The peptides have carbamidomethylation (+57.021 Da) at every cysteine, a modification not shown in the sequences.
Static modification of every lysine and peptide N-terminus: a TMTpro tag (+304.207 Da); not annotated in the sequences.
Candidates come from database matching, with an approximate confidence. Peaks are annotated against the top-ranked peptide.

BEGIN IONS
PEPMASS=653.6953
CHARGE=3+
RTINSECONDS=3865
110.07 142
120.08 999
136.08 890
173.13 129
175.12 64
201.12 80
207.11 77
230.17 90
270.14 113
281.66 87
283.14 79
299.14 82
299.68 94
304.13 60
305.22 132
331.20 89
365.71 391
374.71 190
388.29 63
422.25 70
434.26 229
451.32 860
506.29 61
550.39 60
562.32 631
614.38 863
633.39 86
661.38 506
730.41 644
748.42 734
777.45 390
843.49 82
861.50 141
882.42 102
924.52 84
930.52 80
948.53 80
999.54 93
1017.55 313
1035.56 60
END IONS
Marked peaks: 451.32 = y1, 614.38 = y2, 777.45 = y3, 924.52 = y4, 434.26 = b1, 562.32 = b2, 661.38 = b3, 748.42 = b4, 861.50 = b5, 948.53 = b6, 1035.56 = b7, 730.41 = b4-H2O, 843.49 = b5-H2O, 930.52 = b6-H2O, 1017.55 = b7-H2O, 633.39 = a3, 173.13 = internal SI-CO, 201.12 = internal SI, 120.08 = imm F, 136.08 = imm Y, 305.22 = cleaved tag
Sequence: EQVSISSFYYK
Reliability: firm
Mods: only the fixed ones
Calculated monoisotopic mass: 1958.0646 Da
Mass error: -0.3 ppm
Residues whose order the peaks leave open: none

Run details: Sample from Homo sapiens. Sample conditions: material: cells. Digested with trypsin. Ions fragmented via HCD.